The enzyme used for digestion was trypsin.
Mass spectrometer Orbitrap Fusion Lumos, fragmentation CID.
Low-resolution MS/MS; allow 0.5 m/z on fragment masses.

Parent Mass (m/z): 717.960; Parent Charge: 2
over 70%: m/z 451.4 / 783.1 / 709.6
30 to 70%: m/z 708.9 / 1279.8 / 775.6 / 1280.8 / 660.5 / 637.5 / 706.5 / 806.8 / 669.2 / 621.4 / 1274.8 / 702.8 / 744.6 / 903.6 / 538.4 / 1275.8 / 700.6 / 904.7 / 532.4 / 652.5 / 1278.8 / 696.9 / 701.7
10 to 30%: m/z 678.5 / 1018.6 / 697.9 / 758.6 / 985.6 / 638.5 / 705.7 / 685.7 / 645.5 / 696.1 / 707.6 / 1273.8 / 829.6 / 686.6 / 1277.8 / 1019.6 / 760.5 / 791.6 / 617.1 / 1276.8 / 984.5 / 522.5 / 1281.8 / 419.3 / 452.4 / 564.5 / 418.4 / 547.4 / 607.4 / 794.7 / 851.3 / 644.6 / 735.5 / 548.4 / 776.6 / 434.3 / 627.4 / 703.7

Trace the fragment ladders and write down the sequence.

Precursor record: m/z 717.960 | charge 2+ | neutral mass 1433.905 Da.

y series from the C-terminal end, starting value H2O + H+ (19.018):
y1 451.4: +432.4 = K(+304.21)
y2 564.5: +113.1 = L/I
y3 678.5: +114.0 = N
y4 775.6: +97.1 = P
Delta mass, final y ion to intact peptide (MH+): 659.3 = residues left unassigned

b series, N-terminal residue first, counted from a proton (1.007):
b1 434.3: +433.3 = E with the terminal +304.21
b2 547.4: +113.1 = L/I
b3 660.5: +113.1 = L/I
b? 984.5: +324.0 = residues left unassigned
Last b ion to whole peptide (MH+, less water): 432.4 = K(+304.21)

[TMTpro]-EILPNLK[TMTpro], calculated mass 1433.910 Da, is the peptide that was matched. The mass differences alone cannot distinguish L from I.

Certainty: 98%
Labelled peaks: 434.3 = b1, 451.4 = y1, 452.4 = y1 isotope, 547.4 = b2, 564.5 = y2, 660.5 = b3, 678.5 = y3, 708.9 = prec-18^2, 758.6 = y4-17, 775.6 = y4, 776.6 = y4 isotope, 984.5 = b6